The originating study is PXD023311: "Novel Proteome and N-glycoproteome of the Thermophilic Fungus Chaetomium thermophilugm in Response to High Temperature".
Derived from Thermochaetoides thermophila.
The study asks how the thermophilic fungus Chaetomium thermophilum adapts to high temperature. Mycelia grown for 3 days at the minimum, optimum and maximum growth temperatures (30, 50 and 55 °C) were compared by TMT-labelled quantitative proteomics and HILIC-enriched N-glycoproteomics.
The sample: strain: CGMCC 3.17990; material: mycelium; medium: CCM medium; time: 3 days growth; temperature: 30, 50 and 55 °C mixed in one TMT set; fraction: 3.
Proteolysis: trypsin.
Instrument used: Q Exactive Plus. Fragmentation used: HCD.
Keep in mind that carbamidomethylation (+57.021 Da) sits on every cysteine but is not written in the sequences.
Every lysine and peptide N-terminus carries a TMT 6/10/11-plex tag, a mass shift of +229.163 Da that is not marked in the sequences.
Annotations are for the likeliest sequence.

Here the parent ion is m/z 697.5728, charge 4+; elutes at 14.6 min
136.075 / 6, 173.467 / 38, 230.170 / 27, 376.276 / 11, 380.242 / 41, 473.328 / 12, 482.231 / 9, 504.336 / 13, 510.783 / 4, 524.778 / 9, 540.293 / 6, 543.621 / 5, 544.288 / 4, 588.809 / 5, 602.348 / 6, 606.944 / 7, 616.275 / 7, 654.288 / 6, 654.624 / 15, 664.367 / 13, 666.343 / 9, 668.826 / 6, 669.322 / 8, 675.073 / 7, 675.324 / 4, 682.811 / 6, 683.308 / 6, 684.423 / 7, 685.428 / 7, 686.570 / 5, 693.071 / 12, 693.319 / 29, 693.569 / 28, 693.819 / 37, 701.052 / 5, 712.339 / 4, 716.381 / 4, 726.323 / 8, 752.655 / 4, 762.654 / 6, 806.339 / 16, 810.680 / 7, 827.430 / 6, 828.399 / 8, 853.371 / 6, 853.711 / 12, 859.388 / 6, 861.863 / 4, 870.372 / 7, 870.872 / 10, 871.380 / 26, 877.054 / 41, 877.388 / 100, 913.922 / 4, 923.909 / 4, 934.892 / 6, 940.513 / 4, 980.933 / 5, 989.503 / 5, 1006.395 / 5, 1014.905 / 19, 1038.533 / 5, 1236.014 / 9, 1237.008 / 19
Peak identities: 376.276 = y1 +K, 504.336 = y2 +Q, 664.367 = y3 +C, 827.430 = y4 +Y, 682.811 = y9^2, 726.323 = y10^2 +S, 806.339 = y11^2 +C, 870.372 = y12^2 +Q, 934.892 = y13^2 +E, 1014.905 = y14^2 +C, 380.242 = b3^2 +KGD, 524.778 = b5^2 +CE, 588.809 = b6^2 +Q, 668.826 = b7^2 +C, 712.339 = b8^2 +S, 923.909 = b12^2, 980.933 = b13^2 +N, 861.863 = y12-NH3^2, 1006.395 = y14-NH3^2, 693.071 = precursor-H2O^4, 693.319 = precursor-NH3^4, 136.075 = imm(Y), 230.170 = whole tag, 669.322 = b7^2 M+1, 683.308 = y9^2 M+1, 693.569 = precursor-NH3^4 M+1, 693.819 = precursor-NH3^4 M+2, 870.872 = y12^2 M+1
Likeliest peptide: KGDCEQCSSGQENYCQK plus a sodium ion in place of a proton (+21.982 Da), site not determined (90%)